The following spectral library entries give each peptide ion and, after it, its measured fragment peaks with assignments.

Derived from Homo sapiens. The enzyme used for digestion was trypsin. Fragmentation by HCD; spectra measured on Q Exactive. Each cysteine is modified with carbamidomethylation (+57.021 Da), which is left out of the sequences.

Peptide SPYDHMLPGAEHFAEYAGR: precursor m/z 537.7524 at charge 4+
149.047	16	?
157.100	17	a2
171.114	11	?
175.122	15	y1
185.095	12	b2
185.168	14	?
187.109	60	?
203.125	26	?
213.163	13	?
215.103	28	?
228.100	11	?
231.114	14	?
243.139	14	?
260.201	21	?
281.056	14	?
283.051	11	?
299.065	75	?
301.065	58	?
355.166	11	int. PGAE
361.036	15	?
371.210	11	?
385.141	11	?
416.041	24	?
416.161	11	int. YDH
417.040	32	?
430.237	13	?
435.550	21	y12+++
443.762	14	?
466.246	15	y4
475.734	13	y8++
492.226	20	int. PGAEH
504.120	11	?
505.115	19	?
505.786	14	?
513.225	14	?
520.787	17	?
529.786	30	?
595.293	23	y5
600.246	29	b5
601.272	14	?
603.393	17	?
604.292	32	y11++
616.385	11	?
617.363	26	?
644.287	15	y12-NH3++
652.811	100	y12++
655.296	14	y17+++
666.332	47	y6
674.436	52	?
709.353	11	y13++
731.301	20	b6
734.369	14	?
741.411	17	?
745.399	12	?
746.428	27	?
803.477	47	?
813.400	44	y7
843.496	18	?
844.440	14	?
859.501	40	?
860.486	16	?
864.468	23	?
904.507	28	?
950.468	23	y8
ID confidence: firm, 99%

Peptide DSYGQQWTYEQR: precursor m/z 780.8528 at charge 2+
110.072	4	?
129.067	5	?
136.077	37	imm(Y)
146.095	4	?
171.115	22	?
175.121	10	y1
197.130	4	?
200.106	15	?
216.101	9	?
232.142	13	?
242.153	12	?
257.126	13	?
259.180	18	?
303.178	9	y2
326.148	5	?
327.135	6	?
344.159	7	?
348.123	8	b3-H2O
361.187	9	?
370.215	10	?
379.159	4	?
412.224	4	?
432.222	7	y3
439.237	5	?
457.247	8	?
472.215	5	?
479.234	4	?
489.255	8	?
490.197	4	?
497.240	5	?
567.294	5	?
568.272	4	?
585.297	4	?
586.267	5	?
595.290	9	y4
603.292	40	?
652.335	12	?
696.337	22	y5
716.376	53	?
748.366	5	?
771.871	6	?
772.363	5	?
772.894	8	?
815.447	49	?
816.436	7	?
847.420	5	?
882.418	24	y6
978.511	66	?
993.437	6	y7-NH3
1010.480	17	y7
1049.546	27	?
1050.531	5	?
1106.572	76	?
1107.539	18	?
1138.527	5	y8
1139.553	3	?
1152.581	4	?
1175.583	5	?
1176.550	5	?
1178.521	4	y9-NH3
1193.608	100	?
1194.555	22	?
1304.620	6	?
1321.659	9	?
ID confidence: firm, 99%